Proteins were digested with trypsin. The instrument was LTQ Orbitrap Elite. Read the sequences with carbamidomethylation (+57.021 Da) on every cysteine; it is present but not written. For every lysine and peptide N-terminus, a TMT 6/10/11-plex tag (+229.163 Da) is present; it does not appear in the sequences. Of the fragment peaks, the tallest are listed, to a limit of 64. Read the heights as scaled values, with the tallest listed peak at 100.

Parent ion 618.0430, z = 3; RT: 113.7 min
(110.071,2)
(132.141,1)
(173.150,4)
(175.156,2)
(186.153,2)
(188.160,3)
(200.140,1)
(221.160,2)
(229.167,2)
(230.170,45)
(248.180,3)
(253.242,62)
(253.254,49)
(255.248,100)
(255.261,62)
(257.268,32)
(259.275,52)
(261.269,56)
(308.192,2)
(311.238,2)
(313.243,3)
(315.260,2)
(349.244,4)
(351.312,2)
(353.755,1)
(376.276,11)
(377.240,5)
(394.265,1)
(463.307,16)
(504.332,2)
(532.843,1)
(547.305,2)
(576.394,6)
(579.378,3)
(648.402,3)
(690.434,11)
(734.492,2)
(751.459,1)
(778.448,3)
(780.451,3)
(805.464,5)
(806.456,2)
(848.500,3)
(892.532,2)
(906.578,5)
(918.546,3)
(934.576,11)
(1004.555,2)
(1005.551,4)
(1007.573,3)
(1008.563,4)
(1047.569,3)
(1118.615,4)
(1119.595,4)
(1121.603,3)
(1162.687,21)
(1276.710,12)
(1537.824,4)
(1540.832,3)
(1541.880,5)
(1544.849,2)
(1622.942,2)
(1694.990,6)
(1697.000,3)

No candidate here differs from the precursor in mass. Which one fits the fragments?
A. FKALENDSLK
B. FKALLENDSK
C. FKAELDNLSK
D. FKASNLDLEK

Candidate C. b and y ions with a match: 8 for A, 6 for B, 13 for C and 5 for D.

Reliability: 0.99
Peak labels:
tag ion: 230.170
b(6): 1162.687
y(2): 463.307
b(7): 1276.710
y(1): 376.276
b(4): 934.576
y(4): 690.434
y(3): 576.394
a(4): 906.578
y(5): 805.464
b(1): 377.240
a(1): 349.244
y(8): 1118.615
y(7): 1047.569
y(6): 918.546
b(2): 734.492
b(3)-H2O^2: 394.265